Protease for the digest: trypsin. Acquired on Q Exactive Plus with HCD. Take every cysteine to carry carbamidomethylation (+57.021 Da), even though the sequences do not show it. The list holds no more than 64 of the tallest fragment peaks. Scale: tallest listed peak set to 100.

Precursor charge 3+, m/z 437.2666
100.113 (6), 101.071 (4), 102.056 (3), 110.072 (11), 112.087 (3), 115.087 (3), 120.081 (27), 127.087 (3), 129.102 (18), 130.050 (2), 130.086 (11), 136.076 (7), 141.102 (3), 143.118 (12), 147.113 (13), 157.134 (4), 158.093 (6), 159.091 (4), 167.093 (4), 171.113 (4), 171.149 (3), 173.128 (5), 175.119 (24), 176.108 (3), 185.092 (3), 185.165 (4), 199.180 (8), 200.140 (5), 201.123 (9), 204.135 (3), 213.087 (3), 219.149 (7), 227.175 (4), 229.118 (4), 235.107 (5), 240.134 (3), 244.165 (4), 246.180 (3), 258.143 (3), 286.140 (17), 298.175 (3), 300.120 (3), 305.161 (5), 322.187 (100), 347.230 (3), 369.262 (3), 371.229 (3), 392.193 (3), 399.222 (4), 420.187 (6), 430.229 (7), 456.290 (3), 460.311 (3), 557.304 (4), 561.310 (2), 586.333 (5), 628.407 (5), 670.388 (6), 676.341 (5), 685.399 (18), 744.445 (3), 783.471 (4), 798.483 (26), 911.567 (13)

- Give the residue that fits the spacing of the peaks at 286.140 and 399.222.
  The spacing of 113.082 matches leucine or isoleucine (L/I), whose residue mass is 113.084.

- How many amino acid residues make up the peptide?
  Number of residues: 12.

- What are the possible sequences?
  1. IGDLLLVRPGEK (99%)

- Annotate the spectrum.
  y1	147.113
y3(2+)	167.093
y4	430.229
y5	586.333
y6	685.399
y7	798.483
y8	911.567
y8(2+)	456.290
b2	171.113
b3	286.140
b4	399.222
y1-H2O	129.102
y1-NH3	130.086
a2	143.118
a3	258.143
a4	371.229
LVR internal	369.262
imm. E	102.056
imm. R-NH3	112.087

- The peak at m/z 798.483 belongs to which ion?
  m/z: 798.483 | Ion: y7 | Description: the last 7 residues (LVRPGEK), charge 1+

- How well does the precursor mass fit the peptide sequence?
  The computed m/z is 437.2661; the error is therefore +1.1 ppm.

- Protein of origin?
  P-type Cu(+) transporter (A1507_16885, A0A177N6X5, Methylomonas koyamae), residues 337 to 348 (not unique: other genes encoding it, 1).

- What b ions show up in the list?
  b2, b3 and b4.